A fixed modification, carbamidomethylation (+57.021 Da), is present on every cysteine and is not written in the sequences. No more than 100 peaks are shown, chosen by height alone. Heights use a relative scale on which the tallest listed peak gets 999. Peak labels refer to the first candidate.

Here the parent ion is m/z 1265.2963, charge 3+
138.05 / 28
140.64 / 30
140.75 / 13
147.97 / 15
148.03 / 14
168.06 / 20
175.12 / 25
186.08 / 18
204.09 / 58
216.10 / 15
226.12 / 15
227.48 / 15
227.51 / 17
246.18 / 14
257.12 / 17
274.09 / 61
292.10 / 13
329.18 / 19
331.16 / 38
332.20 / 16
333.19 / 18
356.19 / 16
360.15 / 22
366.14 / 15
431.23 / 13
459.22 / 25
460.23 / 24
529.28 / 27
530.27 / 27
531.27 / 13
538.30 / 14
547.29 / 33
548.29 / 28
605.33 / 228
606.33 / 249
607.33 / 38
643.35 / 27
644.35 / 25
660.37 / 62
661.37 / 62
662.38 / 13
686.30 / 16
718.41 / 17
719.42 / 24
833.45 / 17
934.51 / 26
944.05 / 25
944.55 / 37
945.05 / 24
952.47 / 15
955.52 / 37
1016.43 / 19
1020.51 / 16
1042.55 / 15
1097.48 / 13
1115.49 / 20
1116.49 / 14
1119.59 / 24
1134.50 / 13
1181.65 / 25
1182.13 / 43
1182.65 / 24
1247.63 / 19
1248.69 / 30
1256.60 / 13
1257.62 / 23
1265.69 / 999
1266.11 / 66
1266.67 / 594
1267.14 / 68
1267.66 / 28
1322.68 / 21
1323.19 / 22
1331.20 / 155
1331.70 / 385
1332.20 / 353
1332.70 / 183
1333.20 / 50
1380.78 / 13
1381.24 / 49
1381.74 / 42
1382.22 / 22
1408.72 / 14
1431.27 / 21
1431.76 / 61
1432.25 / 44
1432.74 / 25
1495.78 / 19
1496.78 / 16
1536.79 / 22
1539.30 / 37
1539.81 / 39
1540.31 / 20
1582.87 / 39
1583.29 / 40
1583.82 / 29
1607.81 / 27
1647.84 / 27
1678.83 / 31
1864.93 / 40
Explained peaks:
175.12  y1
944.05  y18^2
1181.65  y23^2
1331.20  y26^2
1431.27  y28^2
538.30  y10-18^2
1331.70  y13-17
1322.68  y26-17^2
1016.43  b10-18
1115.49  b11-18
944.55  y18^2 isotope
945.05  y18^2 2nd isotope
1116.49  b11-18 isotope
1332.70  y13-17 isotope
1431.76  y28^2 isotope
1432.25  y28^2 2nd isotope
Interpretation: TDN[+0.9840]GLESSQTVPSDSTATDIVGLRPGTSYQVAVSALR
Certainty: about even, 45%
Runners-up: TDNGLESSQ[+0.9840]TVPSDSTATDIVGLRPGTSYQVAVSALR [less likely, 5%]
Observed mass: 3792.867 Da

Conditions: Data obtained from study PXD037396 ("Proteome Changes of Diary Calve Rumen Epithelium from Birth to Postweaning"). The sample is from Bos taurus. Conditions of this sample: strain: Holstein; material: rumen epithelium. Protease: trypsin. Measured on Q Exactive HF (HCD).